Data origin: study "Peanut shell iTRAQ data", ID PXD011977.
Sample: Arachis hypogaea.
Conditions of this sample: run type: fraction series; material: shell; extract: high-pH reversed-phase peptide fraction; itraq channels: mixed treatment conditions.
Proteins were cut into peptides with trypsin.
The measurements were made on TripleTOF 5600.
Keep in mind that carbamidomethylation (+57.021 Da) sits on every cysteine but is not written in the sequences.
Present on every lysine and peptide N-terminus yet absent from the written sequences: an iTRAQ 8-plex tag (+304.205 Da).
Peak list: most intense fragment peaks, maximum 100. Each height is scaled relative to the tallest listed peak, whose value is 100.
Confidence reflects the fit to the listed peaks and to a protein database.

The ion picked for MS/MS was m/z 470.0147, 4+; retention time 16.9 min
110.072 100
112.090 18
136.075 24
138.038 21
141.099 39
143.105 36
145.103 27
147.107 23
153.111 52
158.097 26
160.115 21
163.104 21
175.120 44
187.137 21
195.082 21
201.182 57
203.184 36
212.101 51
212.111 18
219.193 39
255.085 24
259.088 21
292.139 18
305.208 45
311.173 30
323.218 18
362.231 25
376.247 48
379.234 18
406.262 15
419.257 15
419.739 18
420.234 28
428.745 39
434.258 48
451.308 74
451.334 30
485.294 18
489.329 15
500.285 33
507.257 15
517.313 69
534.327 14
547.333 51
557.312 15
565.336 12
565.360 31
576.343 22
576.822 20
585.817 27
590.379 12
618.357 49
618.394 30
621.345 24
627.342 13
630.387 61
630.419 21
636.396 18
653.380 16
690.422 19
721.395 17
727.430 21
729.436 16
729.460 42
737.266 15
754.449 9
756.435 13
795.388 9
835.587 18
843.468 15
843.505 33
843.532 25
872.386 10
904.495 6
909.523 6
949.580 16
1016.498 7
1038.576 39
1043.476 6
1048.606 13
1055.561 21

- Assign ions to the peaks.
  immonium H	110.07
b(2)+	547.33
b(1)+	434.26
b(5)++	428.75
b(7)-H2O+	1038.58
y(2)+	565.36
b(8)++	585.82
b(9)++	621.35
b(8)-H2O++	576.82
y(4)-NH3+	690.42
b(6)++	485.29
y(3)+	636.40
b(5)-H2O++	419.74
a(1)+	406.26
a(3)+	590.38

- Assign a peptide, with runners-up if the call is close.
  EIAHTISNAANK
Probability correct: 0.98
Alternative assignments: n/a

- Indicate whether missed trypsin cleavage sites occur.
  Zero missed sites.

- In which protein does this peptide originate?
  Prohibitin (Ahy_B03g067571, A0A445A755), residues 253 to 264.

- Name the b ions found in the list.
  b1, b2, b5, b6, b8 and b9.

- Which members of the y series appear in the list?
  y2 and y3.